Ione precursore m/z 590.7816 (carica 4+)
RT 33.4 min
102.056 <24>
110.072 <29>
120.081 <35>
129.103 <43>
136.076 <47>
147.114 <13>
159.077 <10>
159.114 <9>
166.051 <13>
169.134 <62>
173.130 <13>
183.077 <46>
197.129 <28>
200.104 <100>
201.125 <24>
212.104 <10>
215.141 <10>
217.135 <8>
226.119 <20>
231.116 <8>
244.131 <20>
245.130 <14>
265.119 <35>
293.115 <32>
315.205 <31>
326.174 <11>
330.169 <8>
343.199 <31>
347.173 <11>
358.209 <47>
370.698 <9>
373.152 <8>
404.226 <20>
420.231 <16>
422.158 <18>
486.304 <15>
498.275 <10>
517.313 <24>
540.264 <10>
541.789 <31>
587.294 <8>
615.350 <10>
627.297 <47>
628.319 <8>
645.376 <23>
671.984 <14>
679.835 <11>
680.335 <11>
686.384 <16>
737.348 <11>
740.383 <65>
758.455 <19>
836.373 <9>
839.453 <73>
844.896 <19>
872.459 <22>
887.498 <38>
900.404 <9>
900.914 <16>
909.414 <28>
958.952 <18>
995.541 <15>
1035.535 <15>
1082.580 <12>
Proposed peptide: AQFPVETNN[Deamidated]GEHYWAEKPNK (high)
Modifications: deamidation on N9 | Precursor error: +4.4 ppm | Intensity explained: 45% | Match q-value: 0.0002 | Source protein: Carnitine O-acetyltransferase, mitochondrial (CAT2, P32796) | Position in protein: 35-54 | Species: Saccharomyces cerevisiae | Precursor neutral mass: 2359.097 Da
Peak assignments:
102.056 <24> <immonium E>
110.072 <29> <immonium H>
120.081 <35> <immonium F>
129.103 <43> <y1-H2O>
136.076 <47> <immonium Y>
147.114 <13> <y1>
159.077 <10> <unassigned>
159.114 <9> <unassigned>
166.051 <13> <unassigned>
169.134 <62> <unassigned>
173.130 <13> <unassigned>
183.077 <46> <b2-NH3>
197.129 <28> <unassigned>
200.104 <100> <b2>
201.125 <24> <unassigned>
212.104 <10> <unassigned>
215.141 <10> <unassigned>
217.135 <8> <unassigned>
226.119 <20> <unassigned>
231.116 <8> <unassigned>
244.131 <20> <y2-NH3>
245.130 <14> <unassigned>
265.119 <35> <unassigned>
293.115 <32> <unassigned>
315.205 <31> <unassigned>
326.174 <11> <internal PVE>
330.169 <8> <internal VET>
343.199 <31> <unassigned>
347.173 <11> <b3>
358.209 <47> <y3>
370.698 <9> <unassigned>
373.152 <8> <unassigned>
404.226 <20> <unassigned>
420.231 <16> <unassigned>
422.158 <18> <unassigned>
486.304 <15> <y4>
498.275 <10> <unassigned>
517.313 <24> <unassigned>
540.264 <10> <unassigned>
541.789 <31> <unassigned>
587.294 <8> <unassigned>
615.350 <10> <y5>
627.297 <47> <unassigned>
628.319 <8> <unassigned>
645.376 <23> <unassigned>
671.984 <14> <y17^3+>
679.835 <11> <y11^2+>
680.335 <11> <y11^2+ isotope>
686.384 <16> <y6>
737.348 <11> <y12^2+>
740.383 <65> <unassigned>
758.455 <19> <unassigned>
836.373 <9> <y14-NH3^2+>
839.453 <73> <unassigned>
844.896 <19> <y14^2+>
872.459 <22> <y7>
887.498 <38> <unassigned>
900.404 <9> <y15-H2O^2+>
900.914 <16> <y15-NH3^2+>
909.414 <28> <y15^2+>
958.952 <18> <y16^2+>
995.541 <15> <unassigned>
1035.535 <15> <y8>
1082.580 <12> <unassigned>

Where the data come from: The sample material stems from Saccharomyces cerevisiae. Sample details: material: mitochondria; genotype: wild type; method: Orbitrap Exploris 480, DDA positive mode. Protease: trypsin. Fragmentation method: HCD.